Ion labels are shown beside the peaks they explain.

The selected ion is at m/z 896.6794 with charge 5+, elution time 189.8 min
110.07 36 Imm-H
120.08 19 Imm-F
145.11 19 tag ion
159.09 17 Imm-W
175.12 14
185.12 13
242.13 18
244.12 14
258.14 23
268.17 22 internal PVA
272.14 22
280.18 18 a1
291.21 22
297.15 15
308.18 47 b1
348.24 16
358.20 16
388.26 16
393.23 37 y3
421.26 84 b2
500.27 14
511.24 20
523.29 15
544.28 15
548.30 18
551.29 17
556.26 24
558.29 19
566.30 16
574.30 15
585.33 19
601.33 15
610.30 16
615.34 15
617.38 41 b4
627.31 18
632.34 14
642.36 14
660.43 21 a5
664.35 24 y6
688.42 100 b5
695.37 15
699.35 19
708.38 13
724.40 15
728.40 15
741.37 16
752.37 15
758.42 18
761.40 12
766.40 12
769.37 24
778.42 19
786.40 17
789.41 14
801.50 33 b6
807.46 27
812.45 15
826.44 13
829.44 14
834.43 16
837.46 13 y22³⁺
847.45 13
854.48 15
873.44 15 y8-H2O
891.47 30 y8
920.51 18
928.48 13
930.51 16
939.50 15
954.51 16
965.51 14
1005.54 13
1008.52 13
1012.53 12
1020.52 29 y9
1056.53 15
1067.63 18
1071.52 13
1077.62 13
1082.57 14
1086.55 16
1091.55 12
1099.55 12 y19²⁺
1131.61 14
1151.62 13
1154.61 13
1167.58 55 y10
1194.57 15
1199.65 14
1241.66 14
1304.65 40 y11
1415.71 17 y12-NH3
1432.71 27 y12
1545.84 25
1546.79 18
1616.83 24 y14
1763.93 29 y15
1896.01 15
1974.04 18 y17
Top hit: (+144.10)-YIPVAILTPGSQGEAAAWLQASHPLFALQHFENIVGDAFR [strong]
PTMs: an iTRAQ 4-plex tag on the N-terminus; Molecular formula: C206[13C]3H312N53[15N]O56; Share of listed intensity explained: 41%; Cleavages seen: 17 of 39; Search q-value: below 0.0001; Protein match: Disulfide isomerase (DN052_14605, A0A2W1K0X3); Location: 95-134; Organism: Acidithiobacillus ferrooxidans

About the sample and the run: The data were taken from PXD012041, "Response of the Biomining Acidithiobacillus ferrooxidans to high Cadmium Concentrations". Source organism: Acidithiobacillus ferrooxidans ATCC 53993. Recorded for this sample: strain: ATCC 53993; material: cells; itraq mix: control (114), adapted to 100 mM CdSO4 (115), 60 min shock in 75 mM CdSO4 (116). Proteins were cut into peptides with trypsin. Instrument = TripleTOF 5600.